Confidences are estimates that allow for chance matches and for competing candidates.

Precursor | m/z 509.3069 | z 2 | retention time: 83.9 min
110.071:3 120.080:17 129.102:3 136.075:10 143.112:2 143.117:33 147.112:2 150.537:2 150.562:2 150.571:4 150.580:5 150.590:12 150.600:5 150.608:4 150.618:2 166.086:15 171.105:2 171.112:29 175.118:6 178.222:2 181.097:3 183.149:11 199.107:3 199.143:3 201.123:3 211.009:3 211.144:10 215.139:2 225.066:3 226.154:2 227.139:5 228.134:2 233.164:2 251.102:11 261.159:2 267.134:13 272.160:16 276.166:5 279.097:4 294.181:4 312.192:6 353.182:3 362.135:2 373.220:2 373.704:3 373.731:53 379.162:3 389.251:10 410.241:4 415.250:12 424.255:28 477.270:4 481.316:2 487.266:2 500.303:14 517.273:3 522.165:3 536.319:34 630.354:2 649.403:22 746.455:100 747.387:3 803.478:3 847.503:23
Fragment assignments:
175.118 y1
276.166 y2
389.251 y3
536.319 y4
649.403 y5
746.455 y6
373.731 y6(2+)
847.503 y7
424.255 y7(2+)
171.112 b2
272.160 b3
415.250 y7-18(2+)
143.117 a2
500.303 precursor-18(2+)
181.097 TP-18 internal
183.149 PL-28 internal
199.107 TP internal
211.144 PL internal
215.139 IT internal
233.164 LF-28 internal
261.159 LF internal
294.181 ITP-18 internal
312.192 ITP internal
120.080 Imm-F
Proposed sequence: GITPLFLTR [almost certain]
Calculated mass: 1016.6019 Da
Mass error: -2.6 ppm
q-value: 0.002
Observed mass: 1016.599 Da
Termini: one end was not made by the enzyme
Order not fixed by the main ion series: G1-I2

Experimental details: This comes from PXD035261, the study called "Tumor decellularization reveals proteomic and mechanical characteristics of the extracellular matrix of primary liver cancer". Source species: Homo sapiens. Proteolysis: trypsin. Which instrument and fragmentation? Orbitrap Fusion Lumos and HCD.